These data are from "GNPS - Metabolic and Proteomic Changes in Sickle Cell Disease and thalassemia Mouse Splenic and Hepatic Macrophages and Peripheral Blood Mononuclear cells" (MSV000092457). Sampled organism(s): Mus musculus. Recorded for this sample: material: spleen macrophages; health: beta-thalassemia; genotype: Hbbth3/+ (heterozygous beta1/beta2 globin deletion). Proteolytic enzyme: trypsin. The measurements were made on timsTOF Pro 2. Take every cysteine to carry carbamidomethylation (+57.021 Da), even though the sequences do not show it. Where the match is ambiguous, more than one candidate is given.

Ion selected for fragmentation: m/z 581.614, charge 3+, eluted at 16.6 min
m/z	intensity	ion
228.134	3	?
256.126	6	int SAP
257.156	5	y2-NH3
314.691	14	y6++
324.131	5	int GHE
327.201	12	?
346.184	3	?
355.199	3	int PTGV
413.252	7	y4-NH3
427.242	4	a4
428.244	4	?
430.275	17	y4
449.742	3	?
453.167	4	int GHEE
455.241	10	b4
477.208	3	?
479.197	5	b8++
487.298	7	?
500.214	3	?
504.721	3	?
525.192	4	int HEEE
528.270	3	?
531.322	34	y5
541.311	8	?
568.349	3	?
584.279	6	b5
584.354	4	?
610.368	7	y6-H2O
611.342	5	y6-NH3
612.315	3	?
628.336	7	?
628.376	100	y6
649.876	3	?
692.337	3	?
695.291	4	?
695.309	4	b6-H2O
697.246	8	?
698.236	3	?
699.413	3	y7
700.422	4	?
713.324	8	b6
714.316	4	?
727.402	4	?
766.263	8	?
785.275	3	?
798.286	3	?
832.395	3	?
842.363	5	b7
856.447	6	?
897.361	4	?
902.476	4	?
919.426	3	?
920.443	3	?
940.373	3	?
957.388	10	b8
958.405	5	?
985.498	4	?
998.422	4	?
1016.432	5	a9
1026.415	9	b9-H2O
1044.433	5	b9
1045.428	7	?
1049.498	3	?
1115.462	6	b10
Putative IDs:
* FIGHEEEDSAPTGVVR (confidence 99%)
Explained intensity: 64%
Bond coverage: 9 of 15
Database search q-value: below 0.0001
Source protein: Immunity-related GTPase family M protein 3 (Igtp, Q9DCE9)
Protein's organism: Mus musculus
Neutral mass: 1741.820 Da
Order not shown by the fragments: F1-H4, G13-R16